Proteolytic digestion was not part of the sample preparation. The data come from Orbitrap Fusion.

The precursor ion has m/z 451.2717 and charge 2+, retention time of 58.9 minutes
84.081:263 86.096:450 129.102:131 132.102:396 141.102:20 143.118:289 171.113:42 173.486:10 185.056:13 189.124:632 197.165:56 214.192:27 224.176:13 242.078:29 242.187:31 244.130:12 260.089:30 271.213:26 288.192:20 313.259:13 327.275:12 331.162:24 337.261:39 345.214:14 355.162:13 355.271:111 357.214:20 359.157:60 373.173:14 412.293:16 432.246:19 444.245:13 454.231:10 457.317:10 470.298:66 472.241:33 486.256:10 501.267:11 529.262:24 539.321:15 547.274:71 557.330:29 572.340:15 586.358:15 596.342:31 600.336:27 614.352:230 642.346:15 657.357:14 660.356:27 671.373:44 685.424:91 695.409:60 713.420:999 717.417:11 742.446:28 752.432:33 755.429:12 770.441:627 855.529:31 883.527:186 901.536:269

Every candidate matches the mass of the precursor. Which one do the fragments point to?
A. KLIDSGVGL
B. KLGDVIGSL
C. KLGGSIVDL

Candidate A. Matched fragment ions of the b and y series: 15 for A, 4 for B and 4 for C.

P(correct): 99%
Ions assigned:
m/z 84.081: K-NH3 immonium
m/z 86.096: L/I immonium
m/z 132.102: y1
m/z 171.113: y2-H2O
m/z 189.124: y2
m/z 214.192: a2
m/z 224.176: b2-H2O
m/z 242.078: int(DSG-H2O)
m/z 242.187: b2
m/z 244.130: int(SGV)
m/z 260.089: int(DSG)
m/z 288.192: y3
m/z 327.275: a3
m/z 337.261: b3-H2O
m/z 345.214: y4
m/z 355.271: b3
m/z 357.214: b7++
m/z 359.157: int(DSGV)
m/z 373.173: int(IDSG)
m/z 432.246: y5
m/z 470.298: b4
m/z 529.262: y6-H2O
m/z 539.321: b5-H2O
m/z 547.274: y6
m/z 557.330: b5
m/z 586.358: a6
m/z 596.342: b6-H2O
m/z 614.352: b6
m/z 642.346: y7-H2O
m/z 660.356: y7
m/z 685.424: a7
m/z 695.409: b7-H2O
m/z 713.420: b7
m/z 742.446: a8
m/z 752.432: b8-H2O
m/z 755.429: y8-H2O
m/z 770.441: b8
m/z 901.536: prec